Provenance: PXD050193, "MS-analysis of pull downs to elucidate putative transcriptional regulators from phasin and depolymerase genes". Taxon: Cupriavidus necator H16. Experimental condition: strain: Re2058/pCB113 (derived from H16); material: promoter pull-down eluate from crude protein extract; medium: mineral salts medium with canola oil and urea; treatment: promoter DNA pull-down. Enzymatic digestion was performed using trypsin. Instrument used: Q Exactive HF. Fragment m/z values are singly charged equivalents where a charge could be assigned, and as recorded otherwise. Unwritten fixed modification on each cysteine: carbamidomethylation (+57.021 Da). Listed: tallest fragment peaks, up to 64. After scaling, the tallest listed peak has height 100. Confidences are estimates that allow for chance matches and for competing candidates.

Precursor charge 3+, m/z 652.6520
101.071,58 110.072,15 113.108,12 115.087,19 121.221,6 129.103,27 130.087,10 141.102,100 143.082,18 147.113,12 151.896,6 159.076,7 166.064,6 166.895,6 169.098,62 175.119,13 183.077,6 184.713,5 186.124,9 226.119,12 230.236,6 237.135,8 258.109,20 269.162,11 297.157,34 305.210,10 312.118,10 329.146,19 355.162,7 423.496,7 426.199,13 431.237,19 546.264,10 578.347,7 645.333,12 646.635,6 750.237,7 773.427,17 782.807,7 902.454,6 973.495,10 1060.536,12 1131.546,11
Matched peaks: y1+ +R at 175.119, y4+ +AAN at 431.237, y5+ +D at 546.264, y6+ +V at 645.333, y7+ +K at 773.427, y10+ +SAE at 1060.536, b2+ +(+26)-AA at 169.098, b3+ +Q at 297.157, b4+ +E at 426.199, a2+ at 141.102, a3+ at 269.162, int AA-CO at 115.087, int AA at 143.082, int AS at 159.076, int QE at 258.109, int AQE at 329.146, Imm-Q at 101.071
Best hit: (+26)-AAQEAAAADASAEKVDAANR
Chance of being right: 90%
PTMs: an acetaldehyde adduct on the N-terminus; Calculated mass: 1954.9344 Da; Bond coverage: 9 of 19; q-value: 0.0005; Order taken from the database: A1-A2, A5-A10, S11-E13, A17-N19